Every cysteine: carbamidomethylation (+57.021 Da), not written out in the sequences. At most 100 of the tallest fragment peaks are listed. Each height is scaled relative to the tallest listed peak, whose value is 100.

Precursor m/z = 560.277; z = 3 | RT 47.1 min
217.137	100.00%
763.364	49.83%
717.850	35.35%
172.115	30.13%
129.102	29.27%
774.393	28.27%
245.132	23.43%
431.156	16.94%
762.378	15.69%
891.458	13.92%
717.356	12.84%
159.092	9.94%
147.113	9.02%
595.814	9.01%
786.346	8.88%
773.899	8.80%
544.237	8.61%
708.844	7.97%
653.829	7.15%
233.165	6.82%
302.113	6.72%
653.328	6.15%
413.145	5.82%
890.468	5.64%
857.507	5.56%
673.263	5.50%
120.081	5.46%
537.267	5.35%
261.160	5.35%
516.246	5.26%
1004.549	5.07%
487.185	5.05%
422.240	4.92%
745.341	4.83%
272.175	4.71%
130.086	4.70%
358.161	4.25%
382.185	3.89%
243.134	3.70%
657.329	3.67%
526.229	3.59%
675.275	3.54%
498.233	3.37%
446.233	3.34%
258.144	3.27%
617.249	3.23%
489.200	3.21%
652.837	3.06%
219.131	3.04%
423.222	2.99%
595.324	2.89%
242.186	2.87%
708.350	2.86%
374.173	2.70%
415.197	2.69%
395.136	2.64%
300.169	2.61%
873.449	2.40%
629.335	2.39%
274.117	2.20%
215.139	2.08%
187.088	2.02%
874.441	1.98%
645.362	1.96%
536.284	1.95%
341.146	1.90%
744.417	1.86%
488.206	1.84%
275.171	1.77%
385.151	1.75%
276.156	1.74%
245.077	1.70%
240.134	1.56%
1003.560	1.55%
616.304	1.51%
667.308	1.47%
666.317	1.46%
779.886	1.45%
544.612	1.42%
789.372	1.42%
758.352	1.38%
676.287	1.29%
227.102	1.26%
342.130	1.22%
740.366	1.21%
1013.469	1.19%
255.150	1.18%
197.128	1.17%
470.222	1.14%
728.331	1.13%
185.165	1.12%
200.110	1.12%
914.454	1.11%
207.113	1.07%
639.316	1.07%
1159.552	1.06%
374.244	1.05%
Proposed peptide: MLEDWIKPEN[Deamidated]FQK [leaning] or MLEDWIKPENFQ[Deamidated]K [doubtful]
Measured neutral mass: 1677.809 Da
Labelled peaks (best match):
217.137: a2
763.364: y6
717.850: y11++
129.102: y1-H2O
774.393: y12++
245.132: b2
431.156: int EDW
891.458: y7
159.092: W immonium
147.113: y1
595.814: y9++
544.237: int LEDW
708.844: y11-H2O++
653.829: y10++ M+1
302.113: int DW
653.328: y10++
413.145: int EDW-H2O
120.081: F immonium
537.267: y4
1004.549: y8
422.240: y3
272.175: int WI-CO
130.086: y1-NH3
358.161: int LED
382.185: y6++
243.134: int LE
675.275: b5
446.233: y7++
258.144: y2-NH3
489.200: b4
242.186: int IK
374.173: b3
415.197: int DWI
300.169: int WI
873.449: y7-H2O
274.117: int DW-CO
215.139: int LE-CO
275.171: y2
245.077: int ED
666.317: y5
758.352: b12-NH3++
227.102: int PE
342.130: int PEN[Deamidated]
470.222: int KPEN[Deamidated]

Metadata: Species sampled: Homo sapiens. The protein sample was treated with trypsin for digestion. Fragmentation technique: HCD.